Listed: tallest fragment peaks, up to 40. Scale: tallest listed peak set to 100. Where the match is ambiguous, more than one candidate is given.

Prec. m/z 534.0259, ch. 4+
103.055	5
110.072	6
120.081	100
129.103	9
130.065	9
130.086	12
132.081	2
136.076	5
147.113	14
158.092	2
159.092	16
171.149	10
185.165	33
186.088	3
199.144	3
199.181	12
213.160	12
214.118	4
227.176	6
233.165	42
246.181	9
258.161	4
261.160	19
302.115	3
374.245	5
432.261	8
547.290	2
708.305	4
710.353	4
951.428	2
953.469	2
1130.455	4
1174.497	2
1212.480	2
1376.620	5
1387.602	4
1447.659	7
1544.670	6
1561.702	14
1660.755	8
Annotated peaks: y1+ +K (147.113), y2+ +V (246.181), y3+ +W (432.261), y4+ +D (547.290), y5+ +Y (710.353), y7+ +KD (953.469), y11+ (1376.620), y12+ +A (1447.659), y13+ +N (1561.702), b2+ +FL (261.160), b3+ +L (374.245), y1-H2O+ (129.103), y1-NH3+ (130.086), y13-NH3+ (1544.670), a2+ (233.165), int. NA-CO (158.092), int. VV-CO (171.149), int. LV-CO (185.165), int. NA (186.088), int. VV (199.144), int. LL-CO (199.181), int. LV (213.160), int. VN (214.118), int. LL (227.176), int. DW (302.115), immonium H (110.072), immonium F (120.081), immonium Y (136.076), immonium W (159.092)
Peptide: FLLVVNAGNHDKDYDWVK (confidence 99%)
Modifications: none; Molecular formula: C99H145N25O28; Monoisotopic mass: 2132.0691 Da; Precursor error: +2.5 ppm; Intensity explained: 89%; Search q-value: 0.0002; Protein match: aminomethyltransferase (gcvT, S5ZVJ4); Order taken from the database: F1-L2, G8-D11, K12-D13

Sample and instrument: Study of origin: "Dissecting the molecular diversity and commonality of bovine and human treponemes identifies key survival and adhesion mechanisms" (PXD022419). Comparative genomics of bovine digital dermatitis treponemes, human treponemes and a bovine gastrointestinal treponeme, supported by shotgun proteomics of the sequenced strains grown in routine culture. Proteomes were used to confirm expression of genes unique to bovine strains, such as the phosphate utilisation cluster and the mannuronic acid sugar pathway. Experimental condition: organism: Treponema pedis; material: cell pellet. Enzyme used for proteolysis: trypsin. Spectra were acquired on Q Exactive.